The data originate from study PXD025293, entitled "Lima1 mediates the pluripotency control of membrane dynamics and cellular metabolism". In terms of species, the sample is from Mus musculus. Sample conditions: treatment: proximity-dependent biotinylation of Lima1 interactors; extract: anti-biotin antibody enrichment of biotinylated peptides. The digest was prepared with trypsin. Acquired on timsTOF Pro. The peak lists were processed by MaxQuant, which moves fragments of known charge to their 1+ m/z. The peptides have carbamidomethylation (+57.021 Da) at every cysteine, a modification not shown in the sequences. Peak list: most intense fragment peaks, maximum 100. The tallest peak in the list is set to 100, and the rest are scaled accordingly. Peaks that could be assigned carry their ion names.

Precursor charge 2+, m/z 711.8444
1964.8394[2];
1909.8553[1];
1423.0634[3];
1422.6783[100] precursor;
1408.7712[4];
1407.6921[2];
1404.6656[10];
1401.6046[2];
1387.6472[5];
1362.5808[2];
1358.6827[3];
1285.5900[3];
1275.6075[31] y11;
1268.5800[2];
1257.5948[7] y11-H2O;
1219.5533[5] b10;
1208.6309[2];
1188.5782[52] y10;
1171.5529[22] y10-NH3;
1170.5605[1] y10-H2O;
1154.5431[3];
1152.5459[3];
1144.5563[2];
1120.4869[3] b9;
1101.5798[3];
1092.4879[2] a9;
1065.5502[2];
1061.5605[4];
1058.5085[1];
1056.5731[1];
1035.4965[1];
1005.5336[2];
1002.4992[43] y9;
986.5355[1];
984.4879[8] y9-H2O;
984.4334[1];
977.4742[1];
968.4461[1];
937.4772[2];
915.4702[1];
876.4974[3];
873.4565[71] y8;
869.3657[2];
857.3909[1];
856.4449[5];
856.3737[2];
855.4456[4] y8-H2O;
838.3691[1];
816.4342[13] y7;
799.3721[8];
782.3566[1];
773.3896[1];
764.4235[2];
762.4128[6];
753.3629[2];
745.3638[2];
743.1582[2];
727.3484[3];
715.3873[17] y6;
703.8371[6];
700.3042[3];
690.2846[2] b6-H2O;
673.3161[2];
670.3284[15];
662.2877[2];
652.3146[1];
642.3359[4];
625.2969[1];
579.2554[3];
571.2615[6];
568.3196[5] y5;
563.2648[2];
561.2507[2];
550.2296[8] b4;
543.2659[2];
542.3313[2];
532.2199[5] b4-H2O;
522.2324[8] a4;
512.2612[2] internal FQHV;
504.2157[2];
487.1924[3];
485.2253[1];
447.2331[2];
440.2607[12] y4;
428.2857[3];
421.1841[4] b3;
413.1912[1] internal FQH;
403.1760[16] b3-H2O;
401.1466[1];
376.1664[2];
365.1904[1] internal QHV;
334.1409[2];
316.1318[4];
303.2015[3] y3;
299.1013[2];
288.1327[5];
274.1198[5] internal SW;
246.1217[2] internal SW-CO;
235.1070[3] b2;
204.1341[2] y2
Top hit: FSWEGTFQHVGK (0.99)
PTMs: none | Elemental formula: C67H91N17O18 | Mass error: +1.0 ppm | Share of listed intensity explained: 71% | Protein match: Elongation factor 1-gamma (Eef1g, Q9D8N0) | Location: 417-428 | Neutral mass: 1421.674 Da | Peptide ends: one end was not made by the enzyme | Residues whose order the peaks leave open: G11-K12